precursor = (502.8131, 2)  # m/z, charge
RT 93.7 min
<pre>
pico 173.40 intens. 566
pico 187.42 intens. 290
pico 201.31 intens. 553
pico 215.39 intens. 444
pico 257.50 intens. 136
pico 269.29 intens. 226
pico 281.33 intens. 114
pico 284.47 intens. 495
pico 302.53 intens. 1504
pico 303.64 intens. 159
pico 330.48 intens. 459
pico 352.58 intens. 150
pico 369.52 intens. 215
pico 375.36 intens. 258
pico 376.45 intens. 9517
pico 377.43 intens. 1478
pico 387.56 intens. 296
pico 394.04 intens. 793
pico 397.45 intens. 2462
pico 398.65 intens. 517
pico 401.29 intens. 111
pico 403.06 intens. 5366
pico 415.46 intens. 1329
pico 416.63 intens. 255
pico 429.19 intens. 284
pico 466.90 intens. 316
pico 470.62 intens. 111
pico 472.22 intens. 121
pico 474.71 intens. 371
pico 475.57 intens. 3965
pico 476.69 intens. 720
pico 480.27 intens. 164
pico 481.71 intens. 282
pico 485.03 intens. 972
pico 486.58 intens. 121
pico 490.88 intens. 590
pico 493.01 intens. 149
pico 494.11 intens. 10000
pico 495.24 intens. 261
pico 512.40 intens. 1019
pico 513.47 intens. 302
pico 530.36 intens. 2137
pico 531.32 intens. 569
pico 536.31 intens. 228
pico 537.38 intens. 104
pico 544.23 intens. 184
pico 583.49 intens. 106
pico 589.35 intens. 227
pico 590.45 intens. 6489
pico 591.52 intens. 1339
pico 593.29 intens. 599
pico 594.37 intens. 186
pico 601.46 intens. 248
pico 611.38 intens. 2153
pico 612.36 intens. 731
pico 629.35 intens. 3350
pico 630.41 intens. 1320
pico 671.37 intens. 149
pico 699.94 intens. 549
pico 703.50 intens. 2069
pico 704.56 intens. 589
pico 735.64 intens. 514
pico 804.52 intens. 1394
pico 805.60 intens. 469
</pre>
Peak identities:
376.45: y1
475.57: y2
590.45: y3
703.50: y4
804.52: y5
403.06: y5(2+)
201.31: b2
302.53: b3
415.46: b4
530.36: b5
629.35: b6
397.45: b4-H2O
512.40: b5-H2O
611.38: b6-H2O
601.46: a6
494.11: prec-H2O(2+)
377.43: y1 iso1
416.63: b4 iso1
476.69: y2 iso1
513.47: b5-H2O iso1
531.32: b5 iso1
591.52: y3 iso1
612.36: b6-H2O iso1
630.41: b6 iso1
704.56: y4 iso1
805.60: y5 iso1
Proposed peptides:
#1 SLTLDVK(tmt): 95%
Chemical formula: C42[13C]4H82N9[15N]O14; Monoisotopic mass: 1003.6117 Da; Error: -0.0 ppm; Bonds covered: 5 of 6; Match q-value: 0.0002; Species: Mus musculus; Order not shown by the fragments: S1-L2

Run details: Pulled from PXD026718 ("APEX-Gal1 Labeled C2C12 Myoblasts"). The sample derives from Mus musculus. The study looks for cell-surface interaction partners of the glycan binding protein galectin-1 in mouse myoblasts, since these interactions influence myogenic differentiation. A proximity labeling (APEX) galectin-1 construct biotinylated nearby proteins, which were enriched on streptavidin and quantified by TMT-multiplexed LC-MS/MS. Sample conditions: strain: C2C12; material: myoblast cells; treatment: APEX-galectin-1 proximity labeling; extract: streptavidin enrichment of biotinylated proteins. Proteins were proteolysed with trypsin. Spectra were recorded on Orbitrap Fusion using CID fragmentation. The fragment scans are low resolution (about ±0.5 m/z).